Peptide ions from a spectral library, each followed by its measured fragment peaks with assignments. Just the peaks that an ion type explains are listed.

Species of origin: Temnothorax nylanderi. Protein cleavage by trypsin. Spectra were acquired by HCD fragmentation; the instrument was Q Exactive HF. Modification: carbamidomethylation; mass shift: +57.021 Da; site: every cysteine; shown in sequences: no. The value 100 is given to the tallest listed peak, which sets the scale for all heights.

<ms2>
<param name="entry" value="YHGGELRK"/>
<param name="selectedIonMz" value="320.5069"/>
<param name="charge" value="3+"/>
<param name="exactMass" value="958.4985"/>
<peak_mz>102.056 110.071 130.086 136.076 147.114 195.088 208.654 264.170 266.152 273.135 301.131 301.685 303.216 330.197 381.151 398.727 416.298 659.384</peak_mz>
<i>8 68 6 100 9 8 12 10 24 6 15 12 7 16 7 17 14 14</i>
<ion>"imm E" "imm H" "y1-NH3" "imm Y" "y1" "int(HG)" "y3++" "y4-H2O++" "y7+++" "a2" "b2" "y5++" "y2" "y6++" "int(HGGE)" "y7++" "y3" "y6"</ion>
</ms2>
Match confidence: high, 99%

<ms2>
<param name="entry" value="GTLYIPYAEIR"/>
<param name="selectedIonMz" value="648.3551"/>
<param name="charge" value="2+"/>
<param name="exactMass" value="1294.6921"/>
<peak_mz>136.076 159.077 175.119 244.166 249.161 254.150 272.160 277.155 288.204 374.707 407.229 435.224 461.202 651.343 731.371 748.401 861.492 1024.548</peak_mz>
<i>22 4 10 6 14 37 14 8 13 4 6 7 5 5 6 100 18 16</i>
<ion>"imm Y" "b2" "y1" "a3" "int(LY-CO)" "b3-H2O" "b3" "int(LY)" "y2" "y6++" "a4" "b4" "int(PYAE)" "y5" "y6-NH3" "y6" "y7" "y8"</ion>
</ms2>
Match confidence: high, 99%

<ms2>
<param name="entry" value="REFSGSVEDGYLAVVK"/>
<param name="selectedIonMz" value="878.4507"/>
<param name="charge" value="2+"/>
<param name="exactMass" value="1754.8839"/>
<peak_mz>228.171 246.182 345.254 416.288 529.375 614.271 670.808 706.328 763.372 1007.446 1064.466 1227.533 1411.654 1510.711 1609.801</peak_mz>
<i>19 57 16 20 15 46 49 23 26 43 81 100 77 62 18</i>
<ion>"y2-H2O" "y2" "y3" "y4" "y5" "b11++" "b12++" "b13++" "b7" "b9" "b10" "b11" "b13" "b14" "b15"</ion>
</ms2>
Match confidence: high, 99%

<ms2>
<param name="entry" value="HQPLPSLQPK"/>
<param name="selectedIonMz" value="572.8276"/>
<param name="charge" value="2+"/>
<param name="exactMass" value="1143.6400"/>
<peak_mz>129.102 147.113 226.155 244.166 248.115 249.098 266.125 355.200 426.235 495.293 636.369 669.394 773.429 879.531 901.493</peak_mz>
<i>25 29 11 48 12 62 100 16 44 11 24 36 10 75 11</i>
<ion>"y1-H2O" "y1" "y2-H2O" "y2" "b2-H2O" "b2-NH3" "b2" "y3-NH3" "int(PSLQ)" "y9-H2O++" "int(PLPSLQ)" "y6" "b7" "y8" "b8"</ion>
</ms2>
Match confidence: high, 99%